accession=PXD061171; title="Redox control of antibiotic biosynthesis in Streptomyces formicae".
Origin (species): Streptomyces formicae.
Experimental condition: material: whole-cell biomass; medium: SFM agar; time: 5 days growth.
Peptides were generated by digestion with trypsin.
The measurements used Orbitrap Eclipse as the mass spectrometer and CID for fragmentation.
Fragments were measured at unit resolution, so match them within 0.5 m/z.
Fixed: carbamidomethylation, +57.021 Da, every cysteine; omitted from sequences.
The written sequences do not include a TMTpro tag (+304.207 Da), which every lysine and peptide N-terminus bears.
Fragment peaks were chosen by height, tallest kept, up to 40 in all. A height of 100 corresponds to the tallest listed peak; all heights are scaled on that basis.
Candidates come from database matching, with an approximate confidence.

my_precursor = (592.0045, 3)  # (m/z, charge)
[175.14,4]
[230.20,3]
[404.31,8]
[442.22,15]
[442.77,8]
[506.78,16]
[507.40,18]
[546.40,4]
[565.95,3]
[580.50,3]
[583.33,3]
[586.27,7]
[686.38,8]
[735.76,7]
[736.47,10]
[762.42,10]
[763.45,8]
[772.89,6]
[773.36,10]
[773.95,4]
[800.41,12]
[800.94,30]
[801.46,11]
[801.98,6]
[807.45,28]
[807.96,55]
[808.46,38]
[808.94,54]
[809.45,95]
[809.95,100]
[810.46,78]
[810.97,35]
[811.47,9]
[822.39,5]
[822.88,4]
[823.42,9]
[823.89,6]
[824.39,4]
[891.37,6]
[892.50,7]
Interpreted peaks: 175.14 -> y1+ +R | 736.47 -> y3+ +KE | 442.22 -> y4++ +F | 506.78 -> y5++ +E | 404.31 -> b1+ +V | 546.40 -> b3+ +AA | 762.42 -> b5+ +SE | 891.37 -> b6+ +E | 800.94 -> b9++ +FKE | 586.27 -> prec-H2O+++
Proposed peptide: VAASEEFKER [strong]
Modifications: only the fixed ones | Monoisotopic mass: 1772.9918 Da | Intensity explained: 15% | Source protein: Serine hydroxymethyltransferase (glyA, A0A291QG22) | Residues: 276-285 | Taxon: Streptomyces formicae | Order taken from the database: S4-E5, K8-E9